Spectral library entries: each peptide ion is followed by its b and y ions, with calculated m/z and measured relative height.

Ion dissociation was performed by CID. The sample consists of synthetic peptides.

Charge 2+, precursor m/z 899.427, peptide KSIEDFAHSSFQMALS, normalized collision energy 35
(539.753) 40 <y10^2+>,
(573.288) 40 <b5>,
(689.325) 80 <b12^2+>,
(720.356) 30 <b6>,
(754.846) 200 <b13^2+>,
(783.371) 20 <y7>,
(790.364) 559 <b14^2+>,
(791.393) 350 <b7>,
(835.380) 20 <y15^2+>,
(846.906) 999 <b15^2+>,
(928.452) 80 <b8>,
(1007.461) 50 <y9>,
(1015.484) 60 <b9>,
(1078.499) 20 <y10>,
(1102.516) 20 <b10>,
(1225.567) 40 <y11>,
(1249.585) 40 <b11>,
(1340.594) 20 <y12>,
(1377.643) 40 <b12>,
(1469.637) 10 <y13>

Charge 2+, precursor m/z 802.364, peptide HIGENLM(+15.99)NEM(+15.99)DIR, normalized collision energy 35
(251.150) 210 <b2>,
(288.203) 639 <y2>,
(308.172) 20 <b3>,
(397.179) 10 <y6^2+>,
(403.230) 30 <y3>,
(437.214) 100 <b4>,
(527.239) 20 <y8^2+>,
(550.265) 90 <y4>,
(551.257) 70 <b5>,
(584.260) 20 <y9^2+>,
(664.341) 140 <b6>,
(679.308) 60 <y5>,
(715.308) 20 <b12^2+>,
(733.834) 240 <y12^2+>,
(793.351) 829 <y6>,
(811.377) 40 <b7>,
(925.420) 40 <b8>,
(940.386) 180 <y7>,
(1053.470) 90 <y8>,
(1054.462) 110 <b9>,
(1167.513) 180 <y9>,
(1201.498) 50 <b10>,
(1296.556) 60 <y10>,
(1316.525) 879 <b11>,
(1353.577) 999 <y11>,
(1429.609) 90 <b12>,
(1466.661) 60 <y12>

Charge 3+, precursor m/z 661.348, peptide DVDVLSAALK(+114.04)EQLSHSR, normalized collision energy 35
(215.103) 40 <b2>,
(330.130) 110 <b3>,
(429.198) 60 <b4>,
(486.242) 20 <y4>,
(542.282) 30 <b5>,
(549.786) 20 <y8^2+>,
(606.328) 20 <y9^2+>,
(629.314) 20 <b6>,
(641.847) 70 <y10^2+>,
(677.365) 90 <y11^2+>,
(720.881) 420 <y12^2+>,
(777.423) 649 <y13^2+>,
(826.958) 100 <y14^2+>,
(884.472) 999 <b9>

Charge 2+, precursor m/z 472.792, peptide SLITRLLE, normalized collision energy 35
(148.060) 200 <y1>,
(201.123) 410 <b2>,
(261.145) 170 <y2>,
(314.207) 160 <b3>,
(342.724) 70 <b6^2+>,
(372.734) 360 <y6^2+>,
(374.229) 60 <y3>,
(399.266) 200 <b7^2+>,
(415.255) 80 <b4>,
(429.276) 20 <y7^2+>,
(530.330) 110 <y4>,
(571.356) 90 <b5>,
(631.377) 629 <y5>,
(684.440) 320 <b6>,
(744.461) 999 <y6>,
(797.524) 739 <b7>